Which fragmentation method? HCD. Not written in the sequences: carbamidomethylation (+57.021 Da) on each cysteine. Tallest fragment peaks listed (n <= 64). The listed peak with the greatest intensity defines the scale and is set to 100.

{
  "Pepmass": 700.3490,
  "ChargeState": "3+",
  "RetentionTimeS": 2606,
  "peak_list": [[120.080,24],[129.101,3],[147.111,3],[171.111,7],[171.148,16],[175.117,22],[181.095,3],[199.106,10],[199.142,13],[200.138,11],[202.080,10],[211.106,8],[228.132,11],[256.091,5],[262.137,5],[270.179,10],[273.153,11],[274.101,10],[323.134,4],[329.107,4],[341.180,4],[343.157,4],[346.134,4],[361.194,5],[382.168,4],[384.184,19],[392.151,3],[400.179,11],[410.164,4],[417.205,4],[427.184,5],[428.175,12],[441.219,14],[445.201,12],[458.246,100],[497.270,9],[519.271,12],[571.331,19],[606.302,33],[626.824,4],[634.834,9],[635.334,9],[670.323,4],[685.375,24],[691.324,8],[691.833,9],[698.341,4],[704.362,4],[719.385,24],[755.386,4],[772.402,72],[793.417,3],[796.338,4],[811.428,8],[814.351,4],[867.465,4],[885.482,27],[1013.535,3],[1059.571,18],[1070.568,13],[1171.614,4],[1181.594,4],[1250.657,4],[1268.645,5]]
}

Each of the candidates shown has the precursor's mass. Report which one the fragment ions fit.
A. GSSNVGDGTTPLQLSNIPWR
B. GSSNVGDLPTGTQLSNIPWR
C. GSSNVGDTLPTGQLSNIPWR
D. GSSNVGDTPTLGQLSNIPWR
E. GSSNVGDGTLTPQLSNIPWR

Selected: C, GSSNVGDTLPTGQLSNIPWR. Looking at matched b and y ions, we get 10 for A, 11 for B, 13 for C, 11 for D and 10 for E.

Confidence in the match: firm
Peak labels: int. PT-CO (171.111); y1 (175.117); int. PT-H2O (181.095); int. PT (199.106); int. NI-CO (200.138); int. SN (202.080); int. NI (228.132); int. GDT-H2O (256.091); int. GDT (274.101); b4-NH3 (329.107); b4 (346.134); y2 (361.194); int. PTGQ (384.184); a5 (417.205); b5-H2O (427.184); b5-NH3 (428.175); y3-NH3 (441.219); b5 (445.201); y3 (458.246); int. PTGQL (497.270); y4 (571.331); y11++ (634.834); y11++ iso1 (635.334); y5 (685.375); y6-NH3 (755.386); y6 (772.402); b9-NH3 (814.351); y7-H2O (867.465); y7 (885.482); y8 (1013.535); y9 (1070.568); y10 (1171.614); y11-H2O (1250.657)